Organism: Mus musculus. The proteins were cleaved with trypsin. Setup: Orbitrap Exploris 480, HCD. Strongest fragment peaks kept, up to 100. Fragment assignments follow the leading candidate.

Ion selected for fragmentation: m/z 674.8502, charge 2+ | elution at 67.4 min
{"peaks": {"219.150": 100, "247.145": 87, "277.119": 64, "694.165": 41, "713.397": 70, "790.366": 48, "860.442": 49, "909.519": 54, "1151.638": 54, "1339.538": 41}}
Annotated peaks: 219.15 -> a2+ | 247.15 -> b2+ | 277.12 -> int. FE | 713.40 -> y6+ | 860.44 -> y7+ | 909.52 -> y8-CH4SO+
Ranking: {"VFELM(+15.99)TNLHTK": "90%"}
Molecular formula: C60H97N15O18S
Share of listed intensity explained: 70%
Protein: Proteasome activator complex subunit 1 (Psme1, P97371)
Protein positions: 156-166
Taxon: Mus musculus
Order not fixed by the main ion series: V1-F2, E3-L4, T6-K11